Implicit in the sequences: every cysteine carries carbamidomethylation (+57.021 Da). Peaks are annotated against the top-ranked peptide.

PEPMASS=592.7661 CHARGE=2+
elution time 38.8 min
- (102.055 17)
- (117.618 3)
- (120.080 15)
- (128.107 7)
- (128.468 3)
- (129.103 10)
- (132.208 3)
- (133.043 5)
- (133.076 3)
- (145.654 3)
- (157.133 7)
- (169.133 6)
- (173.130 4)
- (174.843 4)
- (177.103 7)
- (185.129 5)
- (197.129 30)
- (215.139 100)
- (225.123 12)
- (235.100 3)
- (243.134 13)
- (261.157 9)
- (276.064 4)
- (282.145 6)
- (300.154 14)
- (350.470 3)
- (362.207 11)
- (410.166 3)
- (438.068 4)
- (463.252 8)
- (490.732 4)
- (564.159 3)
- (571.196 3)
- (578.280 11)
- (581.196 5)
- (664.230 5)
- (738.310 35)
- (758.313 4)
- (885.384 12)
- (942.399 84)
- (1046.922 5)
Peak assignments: a1 102.06, F immonium 120.08, y1-H2O 129.10, C(cam) immonium 133.04, a2 215.14, b2-H2O 225.12, b2 243.13, y2 261.16, int. CD 276.06, b3-H2O 282.15, b3 300.15, y3 362.21, y4 463.25, y5 578.28, y6 738.31, y7 885.38, y8 942.40
Best hit: [+42.0106]-SLGFCDTTNK [near certain]
Calculated mass: 1183.5179 Da
Bonds covered: 7 of 9
Source protein: Complement C1q subcomponent subunit A (C1QA, P02745)
Location: 186-195

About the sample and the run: The biological material was derived from Homo sapiens. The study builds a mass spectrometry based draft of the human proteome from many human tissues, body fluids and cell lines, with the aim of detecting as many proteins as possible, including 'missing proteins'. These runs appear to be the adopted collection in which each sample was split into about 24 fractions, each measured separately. Digestion of the proteins employed trypsin. Dissociation method: HCD.